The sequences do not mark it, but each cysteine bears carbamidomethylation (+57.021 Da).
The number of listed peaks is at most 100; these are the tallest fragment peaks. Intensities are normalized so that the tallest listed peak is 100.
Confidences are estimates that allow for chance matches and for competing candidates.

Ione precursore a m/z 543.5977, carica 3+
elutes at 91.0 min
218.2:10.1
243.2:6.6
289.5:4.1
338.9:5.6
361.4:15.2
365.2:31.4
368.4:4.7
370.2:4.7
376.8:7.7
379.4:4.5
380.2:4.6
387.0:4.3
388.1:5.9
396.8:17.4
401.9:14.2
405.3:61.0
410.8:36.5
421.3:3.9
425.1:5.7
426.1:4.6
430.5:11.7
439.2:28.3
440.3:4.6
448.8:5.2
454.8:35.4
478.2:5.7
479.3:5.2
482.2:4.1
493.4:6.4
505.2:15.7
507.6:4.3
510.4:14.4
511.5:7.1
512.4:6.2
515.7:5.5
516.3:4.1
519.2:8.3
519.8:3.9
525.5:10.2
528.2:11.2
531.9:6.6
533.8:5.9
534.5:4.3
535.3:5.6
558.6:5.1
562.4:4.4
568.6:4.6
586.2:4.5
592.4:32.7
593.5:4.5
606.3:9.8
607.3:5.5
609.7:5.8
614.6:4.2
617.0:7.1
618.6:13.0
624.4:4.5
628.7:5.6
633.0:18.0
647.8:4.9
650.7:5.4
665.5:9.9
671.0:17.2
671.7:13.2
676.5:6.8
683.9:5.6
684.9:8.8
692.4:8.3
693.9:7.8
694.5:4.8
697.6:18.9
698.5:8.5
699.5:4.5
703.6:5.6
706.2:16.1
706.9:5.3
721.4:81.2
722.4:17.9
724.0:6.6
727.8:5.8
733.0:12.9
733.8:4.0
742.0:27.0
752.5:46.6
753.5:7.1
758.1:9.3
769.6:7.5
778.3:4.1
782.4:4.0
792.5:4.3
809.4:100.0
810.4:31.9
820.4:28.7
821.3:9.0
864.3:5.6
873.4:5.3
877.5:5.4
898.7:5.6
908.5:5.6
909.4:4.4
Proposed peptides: {"NKESFDVGCNLFAK": "99%"}
Modified residues: only the fixed ones | Precursor error: +3.0 ppm | Share of listed intensity explained: 61% | Cleavages seen: 10 of 13 | Precursor neutral mass: 1627.771 Da
Ions assigned:
y2 218.2
b2 243.2
b6^2 361.4
y3 365.2
b7-H2O^2 401.9
y7^2 405.3
b7^2 410.8
b8^2 439.2
y8^2 454.8
b9-H2O^2 510.4
b9^2 519.2
y5 592.4
y5+i 593.5
b5 606.3
b11^2 633.0
b12-H2O^2 697.6
b6 721.4
b6+i 722.4
b13-H2O^2 733.0
b13^2 742.0
y6 752.5
y6+i 753.5
y13^2 758.1
y7 809.4
y7+i 810.4
b7 820.4
b7+i 821.3
b8 877.5
y8 908.5

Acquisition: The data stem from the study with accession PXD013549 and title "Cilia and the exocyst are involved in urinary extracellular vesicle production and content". Sample organism: Canis lupus familiaris. Proteins were cut into peptides with trypsin. Instrument = LTQ Orbitrap Elite. Fragment masses are of low resolution, good to about 0.5 m/z.